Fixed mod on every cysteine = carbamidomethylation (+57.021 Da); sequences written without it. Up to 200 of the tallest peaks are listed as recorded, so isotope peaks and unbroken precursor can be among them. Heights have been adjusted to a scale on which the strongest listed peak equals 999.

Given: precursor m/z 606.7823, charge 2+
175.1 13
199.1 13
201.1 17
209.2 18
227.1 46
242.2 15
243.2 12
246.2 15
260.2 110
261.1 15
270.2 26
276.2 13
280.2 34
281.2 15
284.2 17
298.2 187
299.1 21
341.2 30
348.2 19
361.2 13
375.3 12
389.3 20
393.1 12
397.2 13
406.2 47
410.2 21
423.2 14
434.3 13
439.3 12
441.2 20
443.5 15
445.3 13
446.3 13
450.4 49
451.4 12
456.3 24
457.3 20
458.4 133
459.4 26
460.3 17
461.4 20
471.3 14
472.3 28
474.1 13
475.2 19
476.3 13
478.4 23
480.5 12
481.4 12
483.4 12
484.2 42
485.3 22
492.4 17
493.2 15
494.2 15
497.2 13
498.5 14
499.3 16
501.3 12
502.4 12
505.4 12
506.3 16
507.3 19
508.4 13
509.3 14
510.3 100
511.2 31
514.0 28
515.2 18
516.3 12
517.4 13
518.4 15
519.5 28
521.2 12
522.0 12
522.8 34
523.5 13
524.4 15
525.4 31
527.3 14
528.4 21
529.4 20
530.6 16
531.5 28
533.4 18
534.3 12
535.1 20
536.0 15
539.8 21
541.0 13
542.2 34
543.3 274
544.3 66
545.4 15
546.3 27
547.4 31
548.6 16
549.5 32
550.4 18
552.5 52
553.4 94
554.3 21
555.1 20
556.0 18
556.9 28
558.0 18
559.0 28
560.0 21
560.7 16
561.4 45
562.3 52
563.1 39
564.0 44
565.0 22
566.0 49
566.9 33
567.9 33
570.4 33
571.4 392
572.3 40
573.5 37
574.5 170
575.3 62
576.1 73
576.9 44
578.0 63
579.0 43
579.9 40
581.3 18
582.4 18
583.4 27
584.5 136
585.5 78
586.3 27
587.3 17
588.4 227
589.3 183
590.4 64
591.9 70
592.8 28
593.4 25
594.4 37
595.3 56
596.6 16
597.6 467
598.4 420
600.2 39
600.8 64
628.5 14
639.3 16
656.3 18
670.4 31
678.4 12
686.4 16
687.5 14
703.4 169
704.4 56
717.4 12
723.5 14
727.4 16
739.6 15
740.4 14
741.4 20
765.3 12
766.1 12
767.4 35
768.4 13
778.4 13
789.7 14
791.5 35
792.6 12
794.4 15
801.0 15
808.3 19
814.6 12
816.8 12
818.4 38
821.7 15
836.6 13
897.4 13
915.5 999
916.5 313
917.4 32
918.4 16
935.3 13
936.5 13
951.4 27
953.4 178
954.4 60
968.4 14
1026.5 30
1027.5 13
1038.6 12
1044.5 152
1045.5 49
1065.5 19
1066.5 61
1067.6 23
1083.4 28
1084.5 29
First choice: APEPDCPGELK
Probability: 0.99
Modified residues: only the fixed ones; Error: +0.7 ppm; Bonds covered: 9 of 10; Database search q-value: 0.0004; Precursor neutral mass: 1211.550 Da; Order taken from the database: G8-E9
Ions assigned: 260.2 (y2), 270.2 (a3), 280.2 (b3-H2O), 298.2 (b3), 458.4 (y8(2+)), 510.3 (b5), 511.2 (b5+i), 525.4 (y5-H2O), 543.3 (y5), 544.3 (y5+i), 571.4 (y10(2+)), 597.6 (p-H2O(2+)), 670.4 (b6), 703.4 (y6), 704.4 (y6+i), 767.4 (b7), 768.4 (b7+i), 818.4 (y7), 915.5 (y8), 916.5 (y8+i), 953.4 (b9), 954.4 (b9+i), 1026.5 (y9-H2O), 1027.5 (y9-H2O+i), 1044.5 (y9), 1045.5 (y9+i), 1066.5 (b10), 1067.6 (b10+i)

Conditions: Spectra were recorded on Orbitrap Fusion ETD using CID fragmentation. MS2 resolution: low (0.5 m/z tolerance). Source: synthetic peptides.